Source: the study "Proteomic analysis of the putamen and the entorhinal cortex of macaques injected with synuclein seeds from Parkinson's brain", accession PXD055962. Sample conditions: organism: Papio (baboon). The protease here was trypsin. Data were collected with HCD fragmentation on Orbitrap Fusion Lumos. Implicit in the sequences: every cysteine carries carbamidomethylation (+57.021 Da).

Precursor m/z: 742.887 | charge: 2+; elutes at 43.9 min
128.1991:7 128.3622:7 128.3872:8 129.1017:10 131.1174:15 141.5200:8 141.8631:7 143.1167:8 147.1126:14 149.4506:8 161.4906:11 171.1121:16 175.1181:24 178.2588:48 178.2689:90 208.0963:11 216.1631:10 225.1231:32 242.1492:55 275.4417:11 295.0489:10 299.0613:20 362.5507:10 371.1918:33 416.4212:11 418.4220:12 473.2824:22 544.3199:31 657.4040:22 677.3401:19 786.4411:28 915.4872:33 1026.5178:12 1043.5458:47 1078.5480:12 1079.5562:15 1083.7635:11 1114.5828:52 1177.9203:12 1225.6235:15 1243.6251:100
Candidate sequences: {"LQEAQEELAGLQR": "very strong"}
Elemental formula: C62H105N19O23; Intensity explained: 59%; Cleavages seen: 9 of 12; From protein: CAP-Gly domain containing linker protein 2 (CLIP2, A0A096MZQ8); Residues: 689-701; Observed mass: 1483.759 Da; Order not fixed by the main ion series: L1-Q2, G10-Q12
Labelled peaks:
y1	175.1181
y4	473.2824
y5	544.3199
y6	657.4040
y7	786.4411
y8	915.4872
y9	1043.5458
y10	1114.5828
y11	1243.6251
b2	242.1492
b3	371.1918
y9-NH3	1026.5178
y11-H2O	1225.6235
y12-H2O++	677.3401
b2-NH3	225.1231
internal GL-CO	143.1167
internal GL	171.1121